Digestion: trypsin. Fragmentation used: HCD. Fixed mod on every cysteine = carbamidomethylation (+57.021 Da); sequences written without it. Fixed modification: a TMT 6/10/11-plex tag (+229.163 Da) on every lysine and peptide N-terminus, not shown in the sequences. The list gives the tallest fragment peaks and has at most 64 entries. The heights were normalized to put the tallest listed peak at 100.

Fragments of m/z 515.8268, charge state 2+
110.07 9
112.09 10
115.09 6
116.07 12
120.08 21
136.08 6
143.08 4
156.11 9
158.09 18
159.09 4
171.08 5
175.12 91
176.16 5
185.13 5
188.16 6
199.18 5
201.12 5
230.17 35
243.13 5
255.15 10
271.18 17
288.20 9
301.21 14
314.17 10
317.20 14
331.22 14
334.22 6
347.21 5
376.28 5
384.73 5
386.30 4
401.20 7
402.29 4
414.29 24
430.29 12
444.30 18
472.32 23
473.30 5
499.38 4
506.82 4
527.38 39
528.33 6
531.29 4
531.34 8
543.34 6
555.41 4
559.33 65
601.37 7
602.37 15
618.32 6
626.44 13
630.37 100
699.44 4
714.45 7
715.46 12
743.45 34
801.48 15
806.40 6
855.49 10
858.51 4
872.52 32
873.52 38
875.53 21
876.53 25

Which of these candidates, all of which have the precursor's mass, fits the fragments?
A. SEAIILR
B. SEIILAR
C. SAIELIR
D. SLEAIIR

Answer: D (SLEAIIR).

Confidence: 95%
Identified fragments:
112.09 → R-17 immonium
158.09 → y1-17
175.12 → y1
185.13 → AI internal
230.17 → cleaved tag
243.13 → LE internal
271.18 → y2-17
288.20 → y2
314.17 → LEA internal
317.20 → b1
402.29 → a2
430.29 → b2
472.32 → y4
506.82 → precursor-18^2+
531.34 → a3
559.33 → b3
601.37 → y5
602.37 → a4
630.37 → b4
714.45 → y6
715.46 → a5
743.45 → b5